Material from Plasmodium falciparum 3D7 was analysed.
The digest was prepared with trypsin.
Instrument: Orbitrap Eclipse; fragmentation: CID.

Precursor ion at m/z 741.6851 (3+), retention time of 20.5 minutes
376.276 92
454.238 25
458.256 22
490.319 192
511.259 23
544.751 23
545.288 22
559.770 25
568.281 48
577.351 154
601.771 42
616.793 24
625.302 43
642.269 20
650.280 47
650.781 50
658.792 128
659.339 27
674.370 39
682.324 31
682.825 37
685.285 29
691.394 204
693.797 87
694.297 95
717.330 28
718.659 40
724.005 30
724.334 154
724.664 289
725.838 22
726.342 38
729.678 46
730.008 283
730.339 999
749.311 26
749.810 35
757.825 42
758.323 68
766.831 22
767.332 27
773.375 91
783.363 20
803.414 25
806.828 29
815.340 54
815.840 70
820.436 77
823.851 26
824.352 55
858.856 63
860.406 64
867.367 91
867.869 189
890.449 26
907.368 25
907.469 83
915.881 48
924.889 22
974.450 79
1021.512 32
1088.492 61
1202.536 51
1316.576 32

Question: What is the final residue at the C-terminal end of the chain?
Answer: Lysine, K.

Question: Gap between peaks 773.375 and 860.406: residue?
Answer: Between the peaks lies a gap of 87.031, matching serine (S), for which the residue mass is 87.032.

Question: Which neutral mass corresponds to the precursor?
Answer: 2222.033 Da; that is (m/z − 1.00728) times 3.

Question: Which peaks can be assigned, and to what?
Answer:
- y1 +K[+229.1629], 376.276
- y2 +N, 490.319
- y3 +S, 577.351
- y4 +N, 691.394
- y5 +E, 820.436
- y6 +S, 907.469
- y6^2, 454.238
- y7 +N, 1021.512
- y7^2, 511.259
- y8^2 +N, 568.281
- y9^2 +N, 625.302
- y10^2 +N, 682.324
- y11^2 +S, 725.838
- b2 +[+229.1629]-NN, 458.256
- b3 +S, 545.288
- b5 +NN, 773.375
- b6 +S, 860.406
- b7 +N, 974.450
- b8 +N, 1088.492
- b9 +N, 1202.536
- b10 +N, 1316.576
- y4-NH3, 674.370
- y5-NH3, 803.414
- y6-NH3, 890.449
- y8-NH3^2, 559.770
- y9-NH3^2, 616.793
- y11-NH3^2, 717.330
- y10^2 13C, 682.825
- y11^2 13C, 726.342

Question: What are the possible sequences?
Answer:
1) [+229.1629]-NNSNNSNNNNSENSNK[+229.1629] - very high, 99%

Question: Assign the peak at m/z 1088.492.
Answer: The ion at m/z 1088.492 is b8, corresponding to the first 8 residues (NNSNNSNN), charge 1+.